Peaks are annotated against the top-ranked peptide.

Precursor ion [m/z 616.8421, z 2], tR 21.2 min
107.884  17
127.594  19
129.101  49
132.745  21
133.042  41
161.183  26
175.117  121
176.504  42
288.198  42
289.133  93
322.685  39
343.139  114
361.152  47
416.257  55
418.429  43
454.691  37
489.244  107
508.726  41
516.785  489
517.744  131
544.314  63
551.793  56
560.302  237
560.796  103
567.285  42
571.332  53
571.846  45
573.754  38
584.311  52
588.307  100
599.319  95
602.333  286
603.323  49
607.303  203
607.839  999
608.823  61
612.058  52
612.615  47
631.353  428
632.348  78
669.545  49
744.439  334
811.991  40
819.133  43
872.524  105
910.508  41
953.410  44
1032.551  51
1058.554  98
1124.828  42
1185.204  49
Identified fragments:
607.839: precursor-H2O++
516.785: y8++
631.353: y5
744.439: y6
602.333: b5
560.302: y9++
175.117: y1
343.139: b3-H2O
489.244: b4
872.524: y7
1058.554: b9
289.133: internal C(cam)K
544.314: y4
551.793: y9-NH3++
416.257: y3
584.311: b5-H2O
1032.551: y8
361.152: b3
288.198: y2
133.042: imm(C(cam))
Matches:
1. LSC(cam)KISQQIR 0.99
Bonds covered: 9 of 9
Observed mass: 1231.670 Da

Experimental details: The sample: run type: standard. Precursor fragmentation: HCD. Origin: chemical peptide synthesis.